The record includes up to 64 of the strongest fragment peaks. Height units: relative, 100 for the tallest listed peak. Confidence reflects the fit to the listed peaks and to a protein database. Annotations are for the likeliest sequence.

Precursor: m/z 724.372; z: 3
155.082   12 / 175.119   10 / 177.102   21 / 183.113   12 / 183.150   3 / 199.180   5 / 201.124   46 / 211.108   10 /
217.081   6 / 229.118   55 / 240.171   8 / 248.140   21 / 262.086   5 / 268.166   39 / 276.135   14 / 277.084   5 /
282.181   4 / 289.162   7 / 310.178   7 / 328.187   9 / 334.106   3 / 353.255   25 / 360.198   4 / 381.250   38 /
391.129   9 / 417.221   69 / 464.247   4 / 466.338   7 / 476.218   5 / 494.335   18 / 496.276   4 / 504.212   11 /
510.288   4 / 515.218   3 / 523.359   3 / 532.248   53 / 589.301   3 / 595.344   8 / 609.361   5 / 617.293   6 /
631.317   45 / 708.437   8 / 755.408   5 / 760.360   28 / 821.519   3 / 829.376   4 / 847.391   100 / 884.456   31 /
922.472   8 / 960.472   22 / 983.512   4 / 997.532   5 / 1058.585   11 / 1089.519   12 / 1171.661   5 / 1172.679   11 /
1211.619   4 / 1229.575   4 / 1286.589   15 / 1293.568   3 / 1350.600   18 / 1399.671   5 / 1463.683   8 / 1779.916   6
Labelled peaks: internal PG = 155.082 | y1 = 175.119 | a2 = 201.124 | b2-H2O = 211.108 | internal SE = 217.081 | b2 = 229.118 | internal GGM[+15.9949] = 262.086 | internal PGL = 268.166 | internal M[+15.9949]E = 277.084 | y2 = 289.162 | b3-H2O = 310.178 | b3 = 328.187 | internal GM[+15.9949]E = 334.106 | y3 = 360.198 | internal PGLI = 381.250 | internal GGM[+15.9949]E = 391.129 | y4 = 417.221 | b5-H2O = 464.247 | internal PGLII = 494.335 | y5-NH3 = 515.218 | y5 = 532.248 | b6 = 595.344 | y6 = 631.317 | y7 = 760.360 | b8 = 821.519 | y8-H2O = 829.376 | y8 = 847.391 | y18^2 = 922.472 | y9 = 960.472 | y10 = 1089.519 | y12-CH4SO = 1229.575 | y12 = 1293.568 | y13 = 1350.600 | y14 = 1463.683 | y18-CH4SO = 1779.916
Likeliest peptide: EVVPGLIIGGM[+15.9949]ELSEVDGANR - 0.99
Cleavages seen: 16 of 20; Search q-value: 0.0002; Protein: Thiamine thiazole synthase (thi4, U6EAH4); Species: Verticillium dahliae; Observed mass: 2170.094 Da

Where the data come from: This sample is of Verticillium dahliae JR2 origin. Sample details: strain: JR2; material: mycelium; medium: simulated xylem medium; time: 2 days; extract: GFP pull-down eluate. The protease used was trypsin. Instrument: Q Exactive HF. Where isotope peaks gave a fragment's charge, it was converted to its singly charged m/z.